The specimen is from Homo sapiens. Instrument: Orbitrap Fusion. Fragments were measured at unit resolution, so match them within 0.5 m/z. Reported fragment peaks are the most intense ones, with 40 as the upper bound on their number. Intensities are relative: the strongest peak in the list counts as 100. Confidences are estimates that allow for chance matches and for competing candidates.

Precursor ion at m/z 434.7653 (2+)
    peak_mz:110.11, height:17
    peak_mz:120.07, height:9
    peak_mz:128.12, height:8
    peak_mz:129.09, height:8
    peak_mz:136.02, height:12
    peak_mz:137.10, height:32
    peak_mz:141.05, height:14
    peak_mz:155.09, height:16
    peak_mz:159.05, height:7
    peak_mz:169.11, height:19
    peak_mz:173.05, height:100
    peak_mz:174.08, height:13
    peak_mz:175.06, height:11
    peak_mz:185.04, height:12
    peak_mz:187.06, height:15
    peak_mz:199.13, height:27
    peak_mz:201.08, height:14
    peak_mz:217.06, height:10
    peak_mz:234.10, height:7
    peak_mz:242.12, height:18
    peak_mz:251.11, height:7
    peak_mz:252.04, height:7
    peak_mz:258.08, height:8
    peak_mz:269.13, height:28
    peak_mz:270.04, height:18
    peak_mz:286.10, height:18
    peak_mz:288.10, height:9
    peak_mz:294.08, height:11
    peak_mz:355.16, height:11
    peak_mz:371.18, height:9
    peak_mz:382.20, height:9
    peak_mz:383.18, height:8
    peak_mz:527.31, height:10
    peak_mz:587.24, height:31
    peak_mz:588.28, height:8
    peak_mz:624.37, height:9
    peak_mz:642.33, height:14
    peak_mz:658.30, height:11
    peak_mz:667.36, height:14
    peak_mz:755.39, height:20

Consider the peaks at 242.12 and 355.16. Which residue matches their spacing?
Peak-to-peak difference 113.04; matches leucine or isoleucine (L/I), residue mass 113.08.

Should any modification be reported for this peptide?
Yes. The peptide carries the following: a heavy SILAC label on K8.

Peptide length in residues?
Number of residues: 8.

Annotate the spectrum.
- 155.09: y1+
- 242.12: y2+
- 355.16: y3+
- 527.31: y5+
- 642.33: y6+
- 755.39: y7+
- 137.10: y1-H2O+
- 199.13: a2+

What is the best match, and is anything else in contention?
{"ILDTALSK[+8.0142]": "confident, 99%"}

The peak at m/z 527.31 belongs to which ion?
That's y5+ at m/z 527.31, in other words the last 5 residues (TALSK), charge 1+.

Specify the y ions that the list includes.
y1, y2, y3, y5, y6 and y7.

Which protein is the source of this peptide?
Porphobilinogen deaminase (HMBS, P08397), residues 63 to 70.